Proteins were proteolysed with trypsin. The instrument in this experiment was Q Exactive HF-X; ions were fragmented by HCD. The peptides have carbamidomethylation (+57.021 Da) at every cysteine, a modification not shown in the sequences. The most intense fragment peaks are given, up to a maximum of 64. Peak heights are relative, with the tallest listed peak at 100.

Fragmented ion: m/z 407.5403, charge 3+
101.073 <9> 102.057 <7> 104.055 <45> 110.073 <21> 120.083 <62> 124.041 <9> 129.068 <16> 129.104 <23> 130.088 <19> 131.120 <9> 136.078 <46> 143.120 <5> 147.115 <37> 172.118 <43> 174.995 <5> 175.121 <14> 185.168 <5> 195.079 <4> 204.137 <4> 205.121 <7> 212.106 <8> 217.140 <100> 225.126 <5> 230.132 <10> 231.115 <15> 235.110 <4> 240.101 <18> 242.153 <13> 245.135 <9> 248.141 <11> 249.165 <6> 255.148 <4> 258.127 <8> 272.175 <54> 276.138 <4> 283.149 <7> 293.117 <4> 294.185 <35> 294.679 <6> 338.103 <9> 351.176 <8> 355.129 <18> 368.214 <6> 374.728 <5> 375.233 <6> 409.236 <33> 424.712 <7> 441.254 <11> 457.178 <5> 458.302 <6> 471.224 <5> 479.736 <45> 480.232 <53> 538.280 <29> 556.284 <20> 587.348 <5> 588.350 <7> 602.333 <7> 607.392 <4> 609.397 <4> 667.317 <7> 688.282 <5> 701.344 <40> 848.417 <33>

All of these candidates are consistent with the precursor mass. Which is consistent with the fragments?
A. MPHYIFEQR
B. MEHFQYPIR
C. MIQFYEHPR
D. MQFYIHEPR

Candidate C. Matches among the b and y ions: 1 for A, 1 for B, 10 for C and 3 for D.

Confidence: secure
Labelled peaks: 175.121 -> y1, 272.175 -> y2, 409.236 -> y3, 205.121 -> y3(2+), 538.280 -> y4, 701.344 -> y5, 351.176 -> y5(2+), 848.417 -> y6, 424.712 -> y6(2+), 245.135 -> b2, 255.148 -> y2-NH3, 479.736 -> y7-H2O(2+), 480.232 -> y7-NH3(2+), 217.140 -> a2, 242.153 -> int(IQ), 248.141 -> int(QF-CO), 276.138 -> int(QF), 293.117 -> int(YE), 101.073 -> Imm-Q, 102.057 -> Imm-E, 104.055 -> Imm-M, 110.073 -> Imm-H, 120.083 -> Imm-F, 136.078 -> Imm-Y